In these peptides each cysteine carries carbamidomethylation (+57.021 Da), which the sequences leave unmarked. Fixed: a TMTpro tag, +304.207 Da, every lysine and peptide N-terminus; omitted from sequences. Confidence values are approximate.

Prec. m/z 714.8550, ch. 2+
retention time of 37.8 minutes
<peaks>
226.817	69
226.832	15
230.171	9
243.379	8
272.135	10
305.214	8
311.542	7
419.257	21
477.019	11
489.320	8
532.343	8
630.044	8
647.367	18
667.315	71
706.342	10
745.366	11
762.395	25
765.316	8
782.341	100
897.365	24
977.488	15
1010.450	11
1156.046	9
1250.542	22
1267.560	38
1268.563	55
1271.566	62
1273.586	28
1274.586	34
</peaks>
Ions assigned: 667.315 -> y5 | 782.341 -> y6 +D | 897.365 -> y7 +N(deam) | 1010.450 -> y8 +L | 419.257 -> b1 +N | 532.343 -> b2 +L | 647.367 -> b3 +N(deam) | 762.395 -> b4 +D | 977.488 -> b6 +TN | 272.135 -> y2-NH3 | 765.316 -> y6-NH3 | 745.366 -> b4-NH3 | 706.342 -> p-NH3(2+) | 305.214 -> intact tag
Leading candidate: NLN(deam)DTNYNR
Chance of being right: 0.99
Chemical formula: C53[13C]7H94N16[15N]2O22
Calculated monoisotopic mass: 1427.6966 Da
Neutral mass: 1427.695 Da

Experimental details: The digest was prepared with trypsin. Acquired on Orbitrap Fusion Lumos.